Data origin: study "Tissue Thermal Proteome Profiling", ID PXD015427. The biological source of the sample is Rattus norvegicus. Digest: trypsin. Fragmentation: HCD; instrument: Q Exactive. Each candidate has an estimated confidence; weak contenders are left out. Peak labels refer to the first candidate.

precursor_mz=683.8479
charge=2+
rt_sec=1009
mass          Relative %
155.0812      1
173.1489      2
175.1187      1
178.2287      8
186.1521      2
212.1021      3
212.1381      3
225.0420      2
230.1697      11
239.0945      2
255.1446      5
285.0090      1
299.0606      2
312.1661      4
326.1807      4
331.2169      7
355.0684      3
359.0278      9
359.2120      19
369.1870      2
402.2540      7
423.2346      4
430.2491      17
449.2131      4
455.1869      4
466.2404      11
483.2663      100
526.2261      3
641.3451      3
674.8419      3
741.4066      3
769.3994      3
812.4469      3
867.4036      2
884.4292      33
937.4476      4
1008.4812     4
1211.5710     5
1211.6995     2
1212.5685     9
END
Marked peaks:
175.1187	y1
483.2663	y5
937.4476	y9
1008.4812	y10
359.2120	b1
430.2491	b2
641.3451	b4
769.3994	b5
884.4292	b6
255.1446	y2-NH3
312.1661	y3-NH3
369.1870	y4-NH3
466.2404	y5-NH3
867.4036	b6-NH3
331.2169	a1
402.2540	a2
741.4066	a5
674.8419	parent-H2O(2+)
155.0812	int(PG)
212.1021	int(PN)
455.1869	int(PNQD)
230.1697	tag ion
ID: (+229.16)-EAPNQDPGGPR
Estimated probability: 0.99
Formula: C54[13C]4H92N17[15N]O20
Theoretical neutral mass: 1365.6840 Da
Intensity explained: 79%
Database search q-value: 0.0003
Organism: Rattus norvegicus
Measured neutral mass: 1365.681 Da
Residues whose order the peaks leave open: P3-N4, P7-P10